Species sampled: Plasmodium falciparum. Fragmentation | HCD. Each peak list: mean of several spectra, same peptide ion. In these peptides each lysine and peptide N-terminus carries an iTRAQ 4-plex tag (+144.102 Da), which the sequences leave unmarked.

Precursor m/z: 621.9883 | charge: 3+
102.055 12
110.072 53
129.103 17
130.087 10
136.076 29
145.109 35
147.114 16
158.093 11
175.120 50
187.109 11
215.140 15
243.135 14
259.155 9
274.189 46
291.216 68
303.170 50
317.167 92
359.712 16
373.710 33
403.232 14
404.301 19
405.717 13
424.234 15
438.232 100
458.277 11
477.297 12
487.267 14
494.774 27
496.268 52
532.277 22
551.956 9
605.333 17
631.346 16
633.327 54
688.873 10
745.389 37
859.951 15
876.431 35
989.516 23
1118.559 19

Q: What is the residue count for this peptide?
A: 14 residues long.

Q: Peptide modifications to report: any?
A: Negative.

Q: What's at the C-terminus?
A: R, that is, arginine.

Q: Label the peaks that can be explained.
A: 175.120 y1; 274.189 y2; 403.232 y3; 532.277 y4; 631.346 y5; 745.389 y6; 876.431 y7; 989.516 y8; 1118.559 y9; 496.268 b3; 633.327 b4; 317.167 b4++; 373.710 b5++; 438.232 b6++; 494.774 b7++; 158.093 y1-NH3; 605.333 a4; 215.140 int LE-CO; 243.135 int LE; 487.267 int LELM; 102.055 immonium E; 110.072 immonium H; 145.109 intact tag

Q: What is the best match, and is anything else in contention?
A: HVDHLELMNVEEVR (firm)

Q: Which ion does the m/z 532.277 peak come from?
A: The identity of the m/z 532.277 peak is y4: the last 4 residues (EEVR), charge 1+.

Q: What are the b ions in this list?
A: b3, b4, b5, b6 and b7.

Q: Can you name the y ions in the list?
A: y1, y2, y3, y4, y5, y6, y7, y8 and y9.